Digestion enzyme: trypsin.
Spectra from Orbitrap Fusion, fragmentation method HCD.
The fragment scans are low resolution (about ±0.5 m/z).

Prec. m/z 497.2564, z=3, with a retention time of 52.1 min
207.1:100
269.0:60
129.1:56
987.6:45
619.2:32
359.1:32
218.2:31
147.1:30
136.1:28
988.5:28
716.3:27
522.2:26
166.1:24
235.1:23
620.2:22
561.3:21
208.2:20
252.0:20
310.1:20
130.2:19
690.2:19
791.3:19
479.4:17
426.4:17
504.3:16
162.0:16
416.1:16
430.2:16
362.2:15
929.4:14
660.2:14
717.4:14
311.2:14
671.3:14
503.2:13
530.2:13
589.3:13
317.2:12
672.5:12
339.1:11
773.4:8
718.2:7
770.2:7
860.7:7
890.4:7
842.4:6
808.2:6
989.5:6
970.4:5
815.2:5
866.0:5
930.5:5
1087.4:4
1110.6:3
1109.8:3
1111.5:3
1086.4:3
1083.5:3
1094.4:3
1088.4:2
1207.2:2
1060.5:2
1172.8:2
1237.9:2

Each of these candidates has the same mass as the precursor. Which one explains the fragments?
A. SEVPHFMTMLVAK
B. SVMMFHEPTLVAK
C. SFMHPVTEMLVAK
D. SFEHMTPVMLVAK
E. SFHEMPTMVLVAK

Answer: C
Series b and y, matched ions: 8 for A, 7 for B, 15 for C, 12 for D and 10 for E.

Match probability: 99%
Peak assignments: y(1)-H2O (129.1) | y(1) (147.1) | a(2) (207.1) | y(2) (218.2) | b(2) (235.1) | b(4)++ (252.0) | y(3) (317.2) | y(4) (430.2) | b(4) (503.2) | y(5) (561.3) | y(11)-H2O++ (619.2) | y(6) (690.2) | y(7)-H2O (773.4) | y(7) (791.3) | y(8) (890.4) | b(8) (929.4) | b(8) 13C (930.5) | y(9)-NH3 (970.4) | y(9) (987.6) | y(9) 13C (988.5) | b(9) (1060.5)